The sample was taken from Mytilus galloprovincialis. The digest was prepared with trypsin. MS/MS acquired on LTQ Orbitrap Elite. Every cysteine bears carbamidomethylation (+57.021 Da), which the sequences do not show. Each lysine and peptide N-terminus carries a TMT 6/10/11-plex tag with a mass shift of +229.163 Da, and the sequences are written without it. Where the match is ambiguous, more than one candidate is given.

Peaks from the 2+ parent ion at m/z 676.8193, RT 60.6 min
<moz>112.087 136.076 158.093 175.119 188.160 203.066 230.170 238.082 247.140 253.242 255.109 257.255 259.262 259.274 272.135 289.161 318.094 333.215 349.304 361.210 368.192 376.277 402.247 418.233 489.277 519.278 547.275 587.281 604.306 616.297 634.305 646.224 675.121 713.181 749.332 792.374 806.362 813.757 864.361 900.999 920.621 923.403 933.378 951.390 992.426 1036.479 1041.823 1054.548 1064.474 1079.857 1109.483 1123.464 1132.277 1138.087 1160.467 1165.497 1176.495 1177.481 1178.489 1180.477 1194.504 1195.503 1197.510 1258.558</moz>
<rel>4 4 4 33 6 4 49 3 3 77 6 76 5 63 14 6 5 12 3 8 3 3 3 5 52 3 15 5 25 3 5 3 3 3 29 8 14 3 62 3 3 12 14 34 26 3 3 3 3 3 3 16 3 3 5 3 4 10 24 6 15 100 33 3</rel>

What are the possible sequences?
  MGESDDSLNR | 99%

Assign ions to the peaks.
m/z 175.119: y1 +R
m/z 289.161: y2 +N
m/z 402.247: y3 +L
m/z 489.277: y4 +S
m/z 604.306: y5 +D
m/z 806.362: y7 +SD
m/z 992.426: y9 +GE
m/z 361.210: b1 +M
m/z 418.233: b2 +G
m/z 547.275: b3 +E
m/z 634.305: b4 +S
m/z 749.332: b5 +D
m/z 864.361: b6 +D
m/z 951.390: b7 +S
m/z 1064.474: b8 +L
m/z 158.093: y1-NH3
m/z 272.135: y2-NH3
m/z 587.281: y5-NH3
m/z 616.297: b4-H2O
m/z 933.378: b7-H2O
m/z 333.215: a1
m/z 519.278: a3
m/z 1036.479: a8
m/z 318.094: internal SDD
m/z 112.087: imm(R-NH3)
m/z 230.170: tag ion

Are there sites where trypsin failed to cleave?
The peptide contains none.

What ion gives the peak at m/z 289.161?
The signal at m/z 289.161 is annotated y2: the last 2 residues (NR), charge 1+.

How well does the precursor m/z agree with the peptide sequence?
That is an error of 0.0 ppm, since the calculated m/z is 676.8193.